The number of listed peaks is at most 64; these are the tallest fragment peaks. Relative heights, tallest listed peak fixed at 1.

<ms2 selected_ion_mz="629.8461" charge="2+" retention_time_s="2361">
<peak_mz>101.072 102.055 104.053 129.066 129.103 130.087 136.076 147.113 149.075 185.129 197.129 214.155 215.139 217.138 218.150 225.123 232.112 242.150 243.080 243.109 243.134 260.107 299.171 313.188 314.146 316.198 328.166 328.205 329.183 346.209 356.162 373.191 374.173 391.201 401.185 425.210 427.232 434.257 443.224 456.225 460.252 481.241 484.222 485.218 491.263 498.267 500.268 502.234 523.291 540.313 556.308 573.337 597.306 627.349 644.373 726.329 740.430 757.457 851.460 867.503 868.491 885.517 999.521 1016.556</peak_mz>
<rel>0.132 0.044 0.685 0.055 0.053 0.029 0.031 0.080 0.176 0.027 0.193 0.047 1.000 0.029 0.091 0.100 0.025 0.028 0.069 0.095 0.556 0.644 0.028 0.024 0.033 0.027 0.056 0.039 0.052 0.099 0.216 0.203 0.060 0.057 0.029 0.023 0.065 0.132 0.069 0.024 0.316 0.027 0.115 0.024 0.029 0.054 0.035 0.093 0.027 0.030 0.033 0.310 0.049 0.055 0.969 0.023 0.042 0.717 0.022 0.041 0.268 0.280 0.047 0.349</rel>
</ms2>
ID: EIMQIALNQAK
Est. probability: 0.99
Chemical formula: C54H95N15O17S
Monoisotopic mass: 1257.6751 Da
Share of listed intensity explained: 87%
From protein: Polyribonucleotide nucleotidyltransferase (pnp, Q7MYZ0)
Residues: 517-527
Organism: Photorhabdus laumondii
Precursor neutral mass: 1257.678 Da
Order not shown by the fragments: E1-I2
Ions assigned: Q immonium (101.072), a1 (102.055), M immonium (104.053), y1-H2O (129.103), y1-NH3 (130.087), y1 (147.113), int(IA) (185.129), int(QI-CO) (214.155), a2 (215.139), y2 (218.150), b2-H2O (225.123), int(MQ-CO) (232.112), int(QI) (242.150), int(NQ) (243.109), b2 (243.134), int(MQ) (260.107), int(ALN) (299.171), int(QIA) (313.188), int(NQA) (314.146), y3-NH3 (329.183), y3 (346.209), b3-H2O (356.162), int(IMQ) (373.191), b3 (374.173), int(ALNQ) (427.232), y4-NH3 (443.224), y4 (460.252), b4-H2O (484.222), b4-H2O 13C (485.218), y9-NH3^2+ (500.268), b4 (502.234), y5-NH3 (556.308), y5 (573.337), b5-H2O (597.306), y6-NH3 (627.349), y6 (644.373), y7-NH3 (740.430), y7 (757.457), y8-NH3 (868.491), y8 (885.517), y9-NH3 (999.521), y9 (1016.556)

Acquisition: Sample origin: Photorhabdus laumondii. The study examines how the Hfq-dependent small RNA ArcZ controls specialized metabolite production in entomopathogenic bacteria by base-pairing with the mRNA of the repressor HexA. Label-free proteomics of bacterial cell pellets was used alongside transcriptomics to describe the regulon. Peptides were generated by digestion with trypsin. Instrument | Q Exactive.